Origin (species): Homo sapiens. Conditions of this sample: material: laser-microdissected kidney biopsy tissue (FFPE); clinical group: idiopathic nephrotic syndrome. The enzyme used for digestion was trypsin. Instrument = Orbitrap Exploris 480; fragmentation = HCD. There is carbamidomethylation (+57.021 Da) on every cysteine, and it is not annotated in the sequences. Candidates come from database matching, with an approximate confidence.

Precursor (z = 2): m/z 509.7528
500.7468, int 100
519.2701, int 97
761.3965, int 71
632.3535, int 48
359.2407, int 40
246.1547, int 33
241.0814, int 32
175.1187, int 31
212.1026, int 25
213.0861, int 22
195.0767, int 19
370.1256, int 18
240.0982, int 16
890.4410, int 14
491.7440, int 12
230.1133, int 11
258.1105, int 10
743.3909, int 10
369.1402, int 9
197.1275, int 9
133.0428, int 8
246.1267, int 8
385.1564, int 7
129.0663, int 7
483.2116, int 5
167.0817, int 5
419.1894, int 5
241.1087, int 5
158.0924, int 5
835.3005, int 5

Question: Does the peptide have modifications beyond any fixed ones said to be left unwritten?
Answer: Negative.

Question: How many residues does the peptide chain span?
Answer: Residues: 8.

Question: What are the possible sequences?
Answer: QEELCLAR
Posterior probability: 99%

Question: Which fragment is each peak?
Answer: y1 at 175.1187 | y2 at 246.1547 | y3 at 359.2407 | y4 at 519.2701 | y5 at 632.3535 | y6 at 761.3965 | y7 at 890.4410 | b2 at 258.1105 | y1-NH3 at 158.0924 | y6-H2O at 743.3909 | b2-H2O at 240.0982 | b2-NH3 at 241.0814 | b3-H2O at 369.1402 | b3-NH3 at 370.1256 | b4-NH3 at 483.2116 | a2 at 230.1133 | precursor-H2O²⁺ at 500.7468 | immonium C(cam) at 133.0428

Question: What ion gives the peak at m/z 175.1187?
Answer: That peak, m/z 175.1187, is y1: the last residue (R), charge 1+.

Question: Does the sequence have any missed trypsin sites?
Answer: None were missed.